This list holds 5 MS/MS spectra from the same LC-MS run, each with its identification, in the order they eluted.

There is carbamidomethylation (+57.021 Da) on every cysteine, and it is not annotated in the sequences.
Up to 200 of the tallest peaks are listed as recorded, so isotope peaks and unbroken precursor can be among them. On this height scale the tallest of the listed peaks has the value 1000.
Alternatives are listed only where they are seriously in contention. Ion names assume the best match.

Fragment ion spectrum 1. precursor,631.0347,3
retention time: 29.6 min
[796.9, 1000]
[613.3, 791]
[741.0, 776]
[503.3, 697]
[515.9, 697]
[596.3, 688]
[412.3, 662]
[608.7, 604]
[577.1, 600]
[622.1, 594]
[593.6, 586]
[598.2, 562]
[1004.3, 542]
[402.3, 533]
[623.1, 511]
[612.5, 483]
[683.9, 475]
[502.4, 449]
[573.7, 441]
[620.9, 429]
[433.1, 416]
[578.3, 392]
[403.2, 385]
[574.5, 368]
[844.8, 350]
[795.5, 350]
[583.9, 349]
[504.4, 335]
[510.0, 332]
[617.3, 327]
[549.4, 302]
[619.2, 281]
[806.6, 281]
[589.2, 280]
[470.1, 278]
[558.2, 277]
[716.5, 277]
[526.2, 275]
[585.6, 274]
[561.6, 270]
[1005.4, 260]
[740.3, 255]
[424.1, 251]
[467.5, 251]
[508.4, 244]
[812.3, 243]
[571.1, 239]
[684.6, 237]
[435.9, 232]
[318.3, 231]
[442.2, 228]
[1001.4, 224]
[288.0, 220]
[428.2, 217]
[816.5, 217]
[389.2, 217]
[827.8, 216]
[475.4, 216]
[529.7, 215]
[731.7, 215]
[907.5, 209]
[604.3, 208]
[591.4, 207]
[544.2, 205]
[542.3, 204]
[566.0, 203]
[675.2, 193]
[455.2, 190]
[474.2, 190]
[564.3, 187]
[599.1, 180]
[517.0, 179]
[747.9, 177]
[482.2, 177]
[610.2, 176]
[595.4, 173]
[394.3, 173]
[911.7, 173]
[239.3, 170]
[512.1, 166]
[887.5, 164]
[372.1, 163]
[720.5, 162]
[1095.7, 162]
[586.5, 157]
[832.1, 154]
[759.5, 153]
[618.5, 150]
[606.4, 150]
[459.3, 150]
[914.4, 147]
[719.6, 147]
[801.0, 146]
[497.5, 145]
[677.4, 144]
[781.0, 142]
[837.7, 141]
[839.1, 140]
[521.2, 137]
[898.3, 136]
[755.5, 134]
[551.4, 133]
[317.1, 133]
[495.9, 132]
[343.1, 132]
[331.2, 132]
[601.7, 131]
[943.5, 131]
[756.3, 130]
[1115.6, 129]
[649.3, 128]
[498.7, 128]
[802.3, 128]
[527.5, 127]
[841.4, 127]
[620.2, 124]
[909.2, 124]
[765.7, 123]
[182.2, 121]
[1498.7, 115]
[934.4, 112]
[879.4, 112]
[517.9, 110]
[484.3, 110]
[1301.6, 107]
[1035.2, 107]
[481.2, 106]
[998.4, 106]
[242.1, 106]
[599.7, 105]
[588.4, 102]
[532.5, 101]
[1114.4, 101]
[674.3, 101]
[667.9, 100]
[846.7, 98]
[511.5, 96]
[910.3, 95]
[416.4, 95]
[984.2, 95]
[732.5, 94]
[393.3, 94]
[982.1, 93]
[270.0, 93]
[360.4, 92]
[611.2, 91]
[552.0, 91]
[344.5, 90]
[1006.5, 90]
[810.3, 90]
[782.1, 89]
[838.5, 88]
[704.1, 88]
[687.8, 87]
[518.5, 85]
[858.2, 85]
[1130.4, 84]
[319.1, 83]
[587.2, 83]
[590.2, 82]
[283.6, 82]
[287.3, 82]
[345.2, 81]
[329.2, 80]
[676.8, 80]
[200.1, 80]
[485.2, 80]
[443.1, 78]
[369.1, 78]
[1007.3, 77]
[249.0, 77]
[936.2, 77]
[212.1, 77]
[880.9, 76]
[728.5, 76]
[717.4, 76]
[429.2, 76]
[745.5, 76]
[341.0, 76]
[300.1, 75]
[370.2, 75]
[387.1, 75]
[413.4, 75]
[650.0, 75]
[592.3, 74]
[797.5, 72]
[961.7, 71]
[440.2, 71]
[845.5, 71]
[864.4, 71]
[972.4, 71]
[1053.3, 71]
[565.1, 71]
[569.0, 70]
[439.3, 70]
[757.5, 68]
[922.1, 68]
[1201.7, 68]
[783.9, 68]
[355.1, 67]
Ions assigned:
m/z 503.3: y(4)
m/z 907.5: y(8)
m/z 1004.3: y(9) +P
m/z 683.9: y(12)²⁺ +AYK
m/z 796.9: y(14)²⁺ +LL
m/z 593.6: y(16)³⁺ +GK
m/z 412.3: b(4)
m/z 596.3: b(6) +LA
m/z 759.5: b(7) +Y
m/z 887.5: b(8) +K
m/z 394.3: b(4)-H2O
m/z 413.4: b(4) M+1
m/z 1005.4: y(9) M+1
Candidates, best first:
* LGKLLAYKPTSSEAEKR, 99%
Precursor mass error: +13.1 ppm
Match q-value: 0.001

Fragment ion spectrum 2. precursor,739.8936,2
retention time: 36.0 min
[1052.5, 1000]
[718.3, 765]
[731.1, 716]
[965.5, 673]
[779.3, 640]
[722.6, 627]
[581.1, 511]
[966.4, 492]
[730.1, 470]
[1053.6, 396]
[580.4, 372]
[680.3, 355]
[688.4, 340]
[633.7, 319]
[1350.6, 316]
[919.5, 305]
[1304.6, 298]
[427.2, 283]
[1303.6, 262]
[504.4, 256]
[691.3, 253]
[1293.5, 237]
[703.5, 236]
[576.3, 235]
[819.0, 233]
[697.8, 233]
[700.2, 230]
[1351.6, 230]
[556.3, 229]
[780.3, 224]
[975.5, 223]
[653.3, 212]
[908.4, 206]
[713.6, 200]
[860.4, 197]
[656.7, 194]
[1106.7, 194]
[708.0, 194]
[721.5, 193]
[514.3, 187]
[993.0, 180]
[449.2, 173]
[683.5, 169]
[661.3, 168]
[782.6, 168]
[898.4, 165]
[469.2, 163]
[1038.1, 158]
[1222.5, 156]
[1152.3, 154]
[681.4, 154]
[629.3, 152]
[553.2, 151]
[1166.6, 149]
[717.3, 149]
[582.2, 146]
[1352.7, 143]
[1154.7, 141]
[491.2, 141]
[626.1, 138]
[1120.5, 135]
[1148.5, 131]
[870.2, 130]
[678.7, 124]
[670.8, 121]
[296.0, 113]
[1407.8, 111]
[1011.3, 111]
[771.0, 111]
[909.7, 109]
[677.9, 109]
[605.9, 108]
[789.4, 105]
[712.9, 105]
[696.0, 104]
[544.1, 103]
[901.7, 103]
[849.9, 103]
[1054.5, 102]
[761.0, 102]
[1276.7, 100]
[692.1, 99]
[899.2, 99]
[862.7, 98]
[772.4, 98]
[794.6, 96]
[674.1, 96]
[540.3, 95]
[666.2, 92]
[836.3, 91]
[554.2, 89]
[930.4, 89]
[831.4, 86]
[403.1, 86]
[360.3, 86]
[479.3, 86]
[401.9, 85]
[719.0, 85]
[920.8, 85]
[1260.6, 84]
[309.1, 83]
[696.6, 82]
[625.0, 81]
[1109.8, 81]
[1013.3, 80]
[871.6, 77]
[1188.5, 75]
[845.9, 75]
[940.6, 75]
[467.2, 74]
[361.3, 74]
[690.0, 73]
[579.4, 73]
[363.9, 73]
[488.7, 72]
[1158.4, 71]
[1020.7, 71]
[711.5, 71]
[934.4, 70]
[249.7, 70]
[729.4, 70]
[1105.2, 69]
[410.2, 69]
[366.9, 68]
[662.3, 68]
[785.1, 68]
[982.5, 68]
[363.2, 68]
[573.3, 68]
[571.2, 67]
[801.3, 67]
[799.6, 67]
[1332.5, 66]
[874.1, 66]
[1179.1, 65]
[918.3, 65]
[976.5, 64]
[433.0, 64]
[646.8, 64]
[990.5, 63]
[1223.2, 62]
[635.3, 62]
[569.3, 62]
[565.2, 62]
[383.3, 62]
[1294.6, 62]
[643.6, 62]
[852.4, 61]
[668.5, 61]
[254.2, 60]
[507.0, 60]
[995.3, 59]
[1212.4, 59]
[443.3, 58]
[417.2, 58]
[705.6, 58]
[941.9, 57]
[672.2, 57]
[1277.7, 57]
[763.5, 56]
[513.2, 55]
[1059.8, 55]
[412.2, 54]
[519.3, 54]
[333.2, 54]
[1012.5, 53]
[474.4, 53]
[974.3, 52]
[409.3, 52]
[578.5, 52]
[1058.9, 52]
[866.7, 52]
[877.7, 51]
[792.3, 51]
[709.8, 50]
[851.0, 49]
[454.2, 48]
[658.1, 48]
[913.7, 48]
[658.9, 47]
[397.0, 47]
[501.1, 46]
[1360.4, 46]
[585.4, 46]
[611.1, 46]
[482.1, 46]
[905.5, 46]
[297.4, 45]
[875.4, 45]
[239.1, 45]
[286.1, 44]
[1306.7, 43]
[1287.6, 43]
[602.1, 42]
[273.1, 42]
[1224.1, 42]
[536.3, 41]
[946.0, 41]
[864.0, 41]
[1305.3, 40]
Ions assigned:
m/z 467.2: y(3) +YER
m/z 581.1: y(4) +N
m/z 680.3: y(5) +V
m/z 779.3: y(6) +V
m/z 908.4: y(7) +E
m/z 965.5: y(8) +G
m/z 1052.5: y(9) +S
m/z 1222.5: y(11) +GL
m/z 1293.5: y(12) +A
m/z 1350.6: y(13) +G
m/z 427.2: b(5)
m/z 514.3: b(6) +S
m/z 1304.6: b(13)
m/z 449.2: y(3)-H2O
m/z 1148.5: y(10)-NH3
m/z 239.1: b(3)-H2O
m/z 296.0: b(4)-H2O
m/z 410.2: b(5)-NH3
m/z 1287.6: b(13)-NH3
m/z 731.1: precursor-H2O²⁺
m/z 582.2: y(4) M+1
m/z 681.4: y(5) M+1
m/z 780.3: y(6) M+1
m/z 966.4: y(8) M+1
m/z 1053.6: y(9) M+1
m/z 1294.6: y(12) M+1
m/z 1351.6: y(13) M+1
Candidates, best first:
* KGAGLSGEVVNYER, 99%
Precursor mass error: +13.6 ppm
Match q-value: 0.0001

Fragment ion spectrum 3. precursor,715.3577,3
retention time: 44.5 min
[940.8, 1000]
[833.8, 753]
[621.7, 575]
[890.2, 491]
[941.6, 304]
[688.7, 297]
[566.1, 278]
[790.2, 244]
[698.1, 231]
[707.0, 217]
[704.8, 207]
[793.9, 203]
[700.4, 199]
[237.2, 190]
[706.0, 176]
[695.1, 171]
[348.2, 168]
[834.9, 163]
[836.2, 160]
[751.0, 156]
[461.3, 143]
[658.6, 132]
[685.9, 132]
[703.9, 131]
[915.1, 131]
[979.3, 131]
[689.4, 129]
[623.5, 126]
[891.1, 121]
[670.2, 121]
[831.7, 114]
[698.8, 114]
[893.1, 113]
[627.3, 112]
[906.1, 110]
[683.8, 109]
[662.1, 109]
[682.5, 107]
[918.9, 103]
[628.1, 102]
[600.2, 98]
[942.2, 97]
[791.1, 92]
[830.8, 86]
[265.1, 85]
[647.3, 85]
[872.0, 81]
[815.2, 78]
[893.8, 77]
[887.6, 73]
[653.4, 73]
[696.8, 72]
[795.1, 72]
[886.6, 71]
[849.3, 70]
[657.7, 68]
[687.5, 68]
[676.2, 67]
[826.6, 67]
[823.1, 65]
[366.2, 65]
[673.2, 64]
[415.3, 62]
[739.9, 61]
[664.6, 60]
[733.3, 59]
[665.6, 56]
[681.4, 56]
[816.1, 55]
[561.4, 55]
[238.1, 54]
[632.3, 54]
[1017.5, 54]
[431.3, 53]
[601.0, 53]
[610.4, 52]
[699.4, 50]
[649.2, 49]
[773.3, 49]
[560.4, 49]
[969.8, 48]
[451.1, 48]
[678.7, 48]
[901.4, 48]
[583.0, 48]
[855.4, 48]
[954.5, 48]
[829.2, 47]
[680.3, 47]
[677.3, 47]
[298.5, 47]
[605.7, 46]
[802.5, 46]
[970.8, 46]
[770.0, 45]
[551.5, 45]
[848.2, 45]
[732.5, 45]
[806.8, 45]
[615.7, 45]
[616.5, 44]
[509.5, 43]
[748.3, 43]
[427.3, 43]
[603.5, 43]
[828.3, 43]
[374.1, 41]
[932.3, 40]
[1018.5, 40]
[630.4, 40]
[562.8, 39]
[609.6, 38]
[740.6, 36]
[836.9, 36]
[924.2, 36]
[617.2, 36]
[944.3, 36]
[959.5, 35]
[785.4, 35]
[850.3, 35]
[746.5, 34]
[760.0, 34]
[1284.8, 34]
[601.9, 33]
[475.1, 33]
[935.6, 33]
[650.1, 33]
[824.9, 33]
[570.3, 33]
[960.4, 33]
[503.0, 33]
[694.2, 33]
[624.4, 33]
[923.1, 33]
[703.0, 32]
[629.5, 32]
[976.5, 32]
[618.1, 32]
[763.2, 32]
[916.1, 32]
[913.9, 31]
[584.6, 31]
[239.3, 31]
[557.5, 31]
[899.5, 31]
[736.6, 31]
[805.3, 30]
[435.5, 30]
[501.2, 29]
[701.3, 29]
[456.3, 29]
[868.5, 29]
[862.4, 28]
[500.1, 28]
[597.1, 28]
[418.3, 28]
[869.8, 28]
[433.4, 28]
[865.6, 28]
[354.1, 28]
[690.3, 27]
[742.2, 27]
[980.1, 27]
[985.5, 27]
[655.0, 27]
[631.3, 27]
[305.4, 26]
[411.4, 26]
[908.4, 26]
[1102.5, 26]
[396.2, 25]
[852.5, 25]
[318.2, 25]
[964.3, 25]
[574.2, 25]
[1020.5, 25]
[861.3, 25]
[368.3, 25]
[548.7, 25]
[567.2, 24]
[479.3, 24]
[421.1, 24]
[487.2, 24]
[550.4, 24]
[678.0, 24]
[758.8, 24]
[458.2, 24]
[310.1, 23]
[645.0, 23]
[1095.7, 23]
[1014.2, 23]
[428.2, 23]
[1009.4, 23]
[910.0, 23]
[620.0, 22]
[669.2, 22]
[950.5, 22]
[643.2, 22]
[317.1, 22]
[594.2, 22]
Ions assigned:
m/z 1017.5: y(8)
m/z 623.5: y(10)²⁺ +DL
m/z 688.7: y(11)²⁺ +M
m/z 790.2: y(13)²⁺ +TT
m/z 833.8: y(14)²⁺ +S
m/z 890.2: y(15)²⁺ +I
m/z 940.8: y(16)²⁺ +T
m/z 265.1: b(2) +TY
m/z 366.2: b(3) +T
m/z 479.3: b(4) +I
m/z 899.5: b(8)
m/z 348.2: b(3)-H2O
m/z 461.3: b(4)-H2O
m/z 237.2: a(2)
m/z 566.1: y(9)²⁺ or b(5)
m/z 621.7: y(16)-H2O³⁺ or y(16)-NH3³⁺
m/z 1018.5: y(8) M+1
Candidates, best first:
* TYTISTTMDLRDDAEKQR, 99%
Precursor mass error: +13.9 ppm
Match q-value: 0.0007

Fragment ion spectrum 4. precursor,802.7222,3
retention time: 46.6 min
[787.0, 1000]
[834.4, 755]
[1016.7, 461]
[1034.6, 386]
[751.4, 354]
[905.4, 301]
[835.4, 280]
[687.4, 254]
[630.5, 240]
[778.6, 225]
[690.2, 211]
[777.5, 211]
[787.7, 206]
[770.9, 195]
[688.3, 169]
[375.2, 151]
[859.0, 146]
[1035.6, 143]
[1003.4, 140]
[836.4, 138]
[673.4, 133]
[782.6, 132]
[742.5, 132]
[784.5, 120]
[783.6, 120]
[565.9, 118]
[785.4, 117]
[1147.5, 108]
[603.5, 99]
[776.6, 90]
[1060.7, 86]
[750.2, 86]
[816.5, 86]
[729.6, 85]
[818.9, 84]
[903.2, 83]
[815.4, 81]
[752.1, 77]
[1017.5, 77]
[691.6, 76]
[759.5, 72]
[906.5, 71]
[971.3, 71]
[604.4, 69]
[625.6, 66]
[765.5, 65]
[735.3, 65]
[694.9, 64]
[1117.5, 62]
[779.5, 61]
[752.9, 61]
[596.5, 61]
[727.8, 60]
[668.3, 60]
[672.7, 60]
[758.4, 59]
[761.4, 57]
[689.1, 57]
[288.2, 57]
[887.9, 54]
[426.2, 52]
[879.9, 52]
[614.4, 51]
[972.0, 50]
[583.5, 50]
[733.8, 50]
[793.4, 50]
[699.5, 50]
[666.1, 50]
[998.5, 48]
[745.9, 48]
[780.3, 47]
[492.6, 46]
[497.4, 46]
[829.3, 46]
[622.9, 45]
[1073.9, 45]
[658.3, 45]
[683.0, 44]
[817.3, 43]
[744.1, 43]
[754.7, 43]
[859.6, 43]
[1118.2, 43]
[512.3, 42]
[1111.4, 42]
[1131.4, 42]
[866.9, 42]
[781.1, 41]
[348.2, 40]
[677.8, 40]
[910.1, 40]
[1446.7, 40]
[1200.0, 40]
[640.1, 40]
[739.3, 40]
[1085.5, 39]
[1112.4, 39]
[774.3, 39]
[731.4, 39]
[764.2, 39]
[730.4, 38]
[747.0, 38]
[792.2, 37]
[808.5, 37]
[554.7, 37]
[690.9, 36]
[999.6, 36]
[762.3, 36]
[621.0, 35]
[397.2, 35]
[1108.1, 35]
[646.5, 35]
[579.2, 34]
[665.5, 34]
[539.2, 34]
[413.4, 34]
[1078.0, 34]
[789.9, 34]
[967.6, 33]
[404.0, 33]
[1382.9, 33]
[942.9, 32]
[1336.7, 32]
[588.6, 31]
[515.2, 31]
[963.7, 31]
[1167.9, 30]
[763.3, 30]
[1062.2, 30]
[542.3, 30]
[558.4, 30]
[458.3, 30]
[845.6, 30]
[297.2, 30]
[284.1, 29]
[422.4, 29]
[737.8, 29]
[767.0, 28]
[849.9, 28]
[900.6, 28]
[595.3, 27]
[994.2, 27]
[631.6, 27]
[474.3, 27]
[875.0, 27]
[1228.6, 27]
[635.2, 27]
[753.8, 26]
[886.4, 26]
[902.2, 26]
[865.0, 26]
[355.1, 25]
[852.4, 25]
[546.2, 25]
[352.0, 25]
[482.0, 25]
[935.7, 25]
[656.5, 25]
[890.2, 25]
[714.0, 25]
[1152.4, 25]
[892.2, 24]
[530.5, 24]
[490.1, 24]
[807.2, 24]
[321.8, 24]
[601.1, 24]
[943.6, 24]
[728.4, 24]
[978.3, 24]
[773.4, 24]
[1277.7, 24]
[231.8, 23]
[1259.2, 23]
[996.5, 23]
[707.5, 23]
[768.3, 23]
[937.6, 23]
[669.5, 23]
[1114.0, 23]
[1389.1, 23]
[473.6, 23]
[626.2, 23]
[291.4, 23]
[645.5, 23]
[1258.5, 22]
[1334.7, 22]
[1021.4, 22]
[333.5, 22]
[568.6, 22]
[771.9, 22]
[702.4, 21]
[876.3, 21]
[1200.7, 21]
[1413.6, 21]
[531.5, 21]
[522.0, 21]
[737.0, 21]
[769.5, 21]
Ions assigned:
m/z 288.2: y(2) +IR
m/z 375.2: y(3) +S
m/z 474.3: y(4) +V
m/z 603.5: y(5) +E
m/z 690.2: y(6) +S
m/z 777.5: y(7) +S
m/z 905.4: y(9) +AG
m/z 1034.6: y(10) +E
m/z 1147.5: y(11) +I
m/z 635.2: b(5)
m/z 565.9: b(11)²⁺
m/z 630.5: b(12)²⁺ +E
m/z 751.4: b(14)²⁺ +IE
m/z 815.4: b(16)²⁺ +AG
m/z 859.0: b(17)²⁺ +S
m/z 1016.7: b(20)²⁺ +SEV
m/z 673.4: y(6)-NH3
m/z 729.6: y(14)-H2O²⁺
m/z 742.5: b(14)-H2O²⁺
m/z 787.0: y(15)²⁺ or b(15)²⁺
m/z 816.5: y(8)-H2O or b(8)-H2O
m/z 834.4: y(8) or b(8)
m/z 906.5: y(9) M+1
m/z 1035.6: y(10) M+1
Candidates, best first:
* SM[Oxidation]DREAGAPAQEIEAGSSEVSIR, 99%
Precursor mass error: +13.2 ppm
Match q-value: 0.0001

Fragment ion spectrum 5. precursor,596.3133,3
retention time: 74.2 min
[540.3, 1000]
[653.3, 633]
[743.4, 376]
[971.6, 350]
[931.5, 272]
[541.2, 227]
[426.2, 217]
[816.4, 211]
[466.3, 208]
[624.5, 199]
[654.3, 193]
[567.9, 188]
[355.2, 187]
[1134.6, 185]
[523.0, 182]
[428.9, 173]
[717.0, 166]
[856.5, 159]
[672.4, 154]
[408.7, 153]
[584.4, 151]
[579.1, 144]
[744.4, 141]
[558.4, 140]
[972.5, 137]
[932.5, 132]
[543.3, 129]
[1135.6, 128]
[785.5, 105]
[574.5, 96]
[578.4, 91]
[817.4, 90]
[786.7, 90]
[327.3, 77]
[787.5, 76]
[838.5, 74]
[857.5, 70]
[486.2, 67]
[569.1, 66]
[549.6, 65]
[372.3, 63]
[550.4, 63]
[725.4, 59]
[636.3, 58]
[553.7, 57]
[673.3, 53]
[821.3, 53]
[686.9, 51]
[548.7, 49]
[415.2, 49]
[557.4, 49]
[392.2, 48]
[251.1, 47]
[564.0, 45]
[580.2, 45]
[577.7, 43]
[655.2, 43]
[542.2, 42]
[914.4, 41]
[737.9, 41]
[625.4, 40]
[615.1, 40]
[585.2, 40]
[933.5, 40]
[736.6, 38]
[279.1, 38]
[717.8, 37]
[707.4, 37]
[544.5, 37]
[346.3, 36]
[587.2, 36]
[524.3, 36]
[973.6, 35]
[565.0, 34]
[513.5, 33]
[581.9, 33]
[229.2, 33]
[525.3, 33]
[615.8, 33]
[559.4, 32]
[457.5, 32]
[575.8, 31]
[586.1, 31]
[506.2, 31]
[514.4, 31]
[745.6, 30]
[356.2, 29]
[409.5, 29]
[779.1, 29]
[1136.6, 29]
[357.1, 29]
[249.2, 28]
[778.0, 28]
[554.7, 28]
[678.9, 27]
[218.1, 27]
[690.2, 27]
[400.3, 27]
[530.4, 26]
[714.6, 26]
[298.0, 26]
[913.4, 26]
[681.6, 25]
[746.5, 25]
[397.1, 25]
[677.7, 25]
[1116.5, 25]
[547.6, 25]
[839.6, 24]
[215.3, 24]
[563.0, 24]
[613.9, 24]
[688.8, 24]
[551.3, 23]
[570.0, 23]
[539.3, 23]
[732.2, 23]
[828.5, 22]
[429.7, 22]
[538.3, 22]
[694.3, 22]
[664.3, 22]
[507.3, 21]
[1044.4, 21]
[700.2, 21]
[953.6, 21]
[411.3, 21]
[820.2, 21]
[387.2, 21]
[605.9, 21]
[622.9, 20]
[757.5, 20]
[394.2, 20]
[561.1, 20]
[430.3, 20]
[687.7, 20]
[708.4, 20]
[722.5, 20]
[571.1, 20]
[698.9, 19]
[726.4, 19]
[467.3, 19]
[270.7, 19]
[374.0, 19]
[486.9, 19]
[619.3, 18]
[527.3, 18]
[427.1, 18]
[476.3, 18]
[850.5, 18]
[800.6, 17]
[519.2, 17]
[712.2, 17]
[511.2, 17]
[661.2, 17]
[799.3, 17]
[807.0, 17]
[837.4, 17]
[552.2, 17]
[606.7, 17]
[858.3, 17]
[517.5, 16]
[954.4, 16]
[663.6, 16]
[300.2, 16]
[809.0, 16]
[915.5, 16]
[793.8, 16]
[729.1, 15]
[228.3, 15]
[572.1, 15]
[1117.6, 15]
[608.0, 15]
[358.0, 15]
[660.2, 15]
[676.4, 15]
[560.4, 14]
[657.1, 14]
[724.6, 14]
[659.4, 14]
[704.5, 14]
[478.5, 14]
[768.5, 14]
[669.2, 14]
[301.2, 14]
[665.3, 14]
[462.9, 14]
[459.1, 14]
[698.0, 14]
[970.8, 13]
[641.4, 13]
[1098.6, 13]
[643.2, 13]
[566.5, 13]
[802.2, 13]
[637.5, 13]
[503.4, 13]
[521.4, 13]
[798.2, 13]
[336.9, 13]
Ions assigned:
m/z 218.1: y(2) +AQ
m/z 355.2: y(3) +H
m/z 426.2: y(4) +A
m/z 540.3: y(5) +N
m/z 653.3: y(6) +I
m/z 816.4: y(7) +Y
m/z 408.7: y(7)²⁺
m/z 931.5: y(8) +D
m/z 466.3: y(8)²⁺
m/z 523.0: y(9)²⁺ +I
m/z 558.4: y(10)²⁺ +A
m/z 415.2: b(4)
m/z 543.3: b(5) +Q
m/z 672.4: b(6) +E
m/z 743.4: b(7) +A
m/z 856.5: b(8) +I
m/z 428.9: b(8)²⁺
m/z 971.6: b(9) +D
m/z 1134.6: b(10) +Y
m/z 567.9: b(10)²⁺
m/z 624.5: b(11)²⁺ +I
m/z 717.0: b(13)²⁺ +NA
m/z 785.5: b(14)²⁺ +H
m/z 356.2: y(3) M+1
m/z 427.1: y(4) M+1
m/z 541.2: y(5) M+1
m/z 673.3: b(6) M+1
m/z 744.4: b(7) M+1
m/z 817.4: y(7) M+1
m/z 857.5: b(8) M+1
m/z 932.5: y(8) M+1
m/z 972.5: b(9) M+1
m/z 1135.6: b(10) M+1
Candidates, best first:
* ITTVQEAIDYINAHAQ, 99%
Precursor mass error: +15.8 ppm
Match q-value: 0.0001

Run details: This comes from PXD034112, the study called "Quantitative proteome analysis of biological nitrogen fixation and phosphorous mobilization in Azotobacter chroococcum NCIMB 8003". Cells washed in phosphate buffer, sonicated, proteins precipitated with 2D Clean-Up kit, resuspended in urea buffer; label-free LC-MS/MS on Orbitrap Fusion. Conditions of this sample: organism: Azotobacter chroococcum; strain: NCIMB 8003; material: cells. The sample was digested using trypsin. Acquisition details: instrument Orbitrap Fusion, fragmentation CID. Expect fragment mass errors of up to 0.5 m/z.